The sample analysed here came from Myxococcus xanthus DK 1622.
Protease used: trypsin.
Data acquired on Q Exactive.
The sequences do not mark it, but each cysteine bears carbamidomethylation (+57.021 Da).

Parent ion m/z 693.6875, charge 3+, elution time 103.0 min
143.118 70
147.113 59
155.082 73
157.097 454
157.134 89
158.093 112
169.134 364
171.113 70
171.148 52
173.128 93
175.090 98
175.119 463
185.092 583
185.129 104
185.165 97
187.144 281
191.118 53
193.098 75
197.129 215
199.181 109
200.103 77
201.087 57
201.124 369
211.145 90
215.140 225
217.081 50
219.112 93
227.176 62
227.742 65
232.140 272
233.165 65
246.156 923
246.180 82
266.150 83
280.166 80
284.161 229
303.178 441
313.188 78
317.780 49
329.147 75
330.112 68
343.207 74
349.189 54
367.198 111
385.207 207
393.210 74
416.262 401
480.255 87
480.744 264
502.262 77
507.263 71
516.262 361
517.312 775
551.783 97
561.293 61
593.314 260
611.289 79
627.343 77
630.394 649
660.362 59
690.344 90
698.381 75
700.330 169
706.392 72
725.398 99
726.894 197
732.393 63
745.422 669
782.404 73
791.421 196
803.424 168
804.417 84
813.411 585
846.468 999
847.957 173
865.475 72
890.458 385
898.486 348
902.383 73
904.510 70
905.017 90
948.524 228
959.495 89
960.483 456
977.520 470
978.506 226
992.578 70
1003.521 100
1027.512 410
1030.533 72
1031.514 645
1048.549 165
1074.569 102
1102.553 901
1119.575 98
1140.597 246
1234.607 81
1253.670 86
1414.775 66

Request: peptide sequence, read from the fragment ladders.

The precursor is at m/z 693.6875, its charge is 3+, and its neutral mass is 2078.041 Da.

The y ions, taken from the C-terminus, build up from water plus a proton (19.018):
y1 175.119: +156.101 = R
y2 232.140: +57.021 = G
y3 303.178: +71.038 = A
y4 416.262: +113.084 = L/I
y5 517.312: +101.050 = T
y6 630.394: +113.082 = L/I
y7 745.422: +115.028 = D
y8 846.468: +101.046 = T
y9 977.520: +131.052 = M
y10 1048.549: +71.029 = A
y11 1119.575: +71.026 = A
Gap from the last y ion to MH+: 959.47 = a gap, not read here

From a start of one proton (1.007), the b ions read from the N-terminal end:
b ion 700.330: +699.323 = a gap, not read here
b ion 813.411: +113.081 = L/I
b ion 960.483: +147.072 = F
b ion 1031.514: +71.031 = A
b ion 1102.553: +71.039 = A

What the steps support is [699.323 Da]LFAAMTDLTLAGR; they leave the rest open. Any L could be I.

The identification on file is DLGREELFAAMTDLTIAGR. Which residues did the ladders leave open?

699.323 = DLGREE (calculated 699.319)
Peptide mass: 2078.047 Da (calculated).

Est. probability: 99%
Ion assignments: 846.47: y8+, 1102.55: b10+, 517.31: y5+, 745.42: y7+, 630.39: y6+, 1031.51: b9+, 813.41: b7+, 977.52: y9+, 175.12: y1+, 960.48: b8+, 303.18: y3+, 416.26: y4+, 201.12: a2+, 516.26: b9++, 187.14: int(LT-CO), 232.14: y2+, 480.74: b8++, 215.14: int(LT), 197.13: int(LT-H2O), 700.33: b6+, 1048.55: y10+, 158.09: y1-NH3+, 185.13: int(IA), 1003.52: a9+, 1119.58: y11+, 551.78: b10++, 219.11: int(FA), 157.13: int(IA-CO), 959.50: y9-H2O+, 480.26: y9-H2O++, 1030.53: y10-H2O+, 507.26: b9-H2O++, 143.12: int(LG-CO), 171.11: int(LG), 191.12: int(FA-CO), 217.08: int(TD)